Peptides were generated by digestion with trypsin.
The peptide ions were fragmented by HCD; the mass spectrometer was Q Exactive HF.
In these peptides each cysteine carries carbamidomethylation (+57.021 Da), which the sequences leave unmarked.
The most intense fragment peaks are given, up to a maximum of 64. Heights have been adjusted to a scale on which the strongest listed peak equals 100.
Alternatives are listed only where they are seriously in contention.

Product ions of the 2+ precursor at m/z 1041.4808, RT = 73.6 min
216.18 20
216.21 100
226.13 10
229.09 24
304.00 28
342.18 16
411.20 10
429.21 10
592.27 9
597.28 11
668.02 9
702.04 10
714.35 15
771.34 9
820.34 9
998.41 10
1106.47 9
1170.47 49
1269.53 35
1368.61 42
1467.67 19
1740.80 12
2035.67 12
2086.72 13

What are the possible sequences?
1. NNISWVVVGDENYGEGSSR - 0.99

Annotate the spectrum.
mz,ion
592.27,y6
998.41,y9
1170.47,y11
1269.53,y12
1368.61,y13
1467.67,y14
1740.80,y16
229.09,b2
342.18,b3
429.21,b4
714.35,b6
411.20,b4-H2O
597.28,b5-H2O

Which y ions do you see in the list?
y6, y9, y11, y12, y13, y14 and y16.

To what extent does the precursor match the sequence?
theoretical_mz=1041.4798; error=+1.0 ppm.

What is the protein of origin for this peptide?
Aconitate hydratase, mitochondrial (aco2, Q6PEI6), residues 655 to 673.

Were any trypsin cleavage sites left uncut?
The peptide contains none.